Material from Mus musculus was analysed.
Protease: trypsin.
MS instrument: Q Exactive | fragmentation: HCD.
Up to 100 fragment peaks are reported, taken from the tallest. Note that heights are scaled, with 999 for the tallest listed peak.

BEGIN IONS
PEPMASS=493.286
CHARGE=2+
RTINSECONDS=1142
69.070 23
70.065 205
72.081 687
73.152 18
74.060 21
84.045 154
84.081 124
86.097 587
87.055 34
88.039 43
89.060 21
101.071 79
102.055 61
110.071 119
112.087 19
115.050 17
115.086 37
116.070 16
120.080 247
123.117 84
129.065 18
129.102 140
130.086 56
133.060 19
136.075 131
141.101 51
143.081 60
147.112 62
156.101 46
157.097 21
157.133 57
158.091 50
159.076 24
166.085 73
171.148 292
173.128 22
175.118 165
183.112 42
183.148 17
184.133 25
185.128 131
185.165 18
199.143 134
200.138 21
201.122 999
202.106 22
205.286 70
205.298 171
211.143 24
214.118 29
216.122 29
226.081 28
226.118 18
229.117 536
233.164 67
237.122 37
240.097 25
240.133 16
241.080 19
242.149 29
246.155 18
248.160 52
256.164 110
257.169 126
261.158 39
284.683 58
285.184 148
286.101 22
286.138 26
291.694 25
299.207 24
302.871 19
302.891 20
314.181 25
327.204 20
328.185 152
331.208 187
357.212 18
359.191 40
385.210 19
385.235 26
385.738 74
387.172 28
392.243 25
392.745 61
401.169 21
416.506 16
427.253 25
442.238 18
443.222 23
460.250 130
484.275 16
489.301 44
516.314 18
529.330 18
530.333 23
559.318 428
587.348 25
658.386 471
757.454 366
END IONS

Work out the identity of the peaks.
y1 +R	175.118
y3 +GV	331.208
y4 +E	460.250
y5 +V	559.318
y6 +V	658.386
y7 +V	757.454
b2 +N(+0.98)I	229.117
b3 +V	328.185
b4 +V	427.253
y1-17	158.091
y3-17	314.181
y4-18	442.238
y4-17	443.222
a1	88.039
a2	201.122
precursor-18^2	484.275
internal GV-28	129.102
internal GV	157.097
internal VV-28	171.148
internal VV	199.143
internal VEG	286.138
internal VVEG	385.210
imm. V	72.081
imm. E-18	84.045
imm. L/I	86.097
imm. E	102.055
imm. R-17	112.087

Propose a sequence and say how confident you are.
N(+0.98)IVVVEGVR, near certain, 98%

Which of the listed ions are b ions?
b2, b3 and b4.

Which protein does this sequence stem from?
Trifunctional enzyme subunit beta, mitochondrial (Hadhb, Q99JY0), residues 54 to 62.

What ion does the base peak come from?
The peak at m/z 201.122 is the ion a2, which here means the first 2 residues (NI), charge 1+, minus CO.

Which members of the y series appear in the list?
y1, y3, y4, y5, y6 and y7.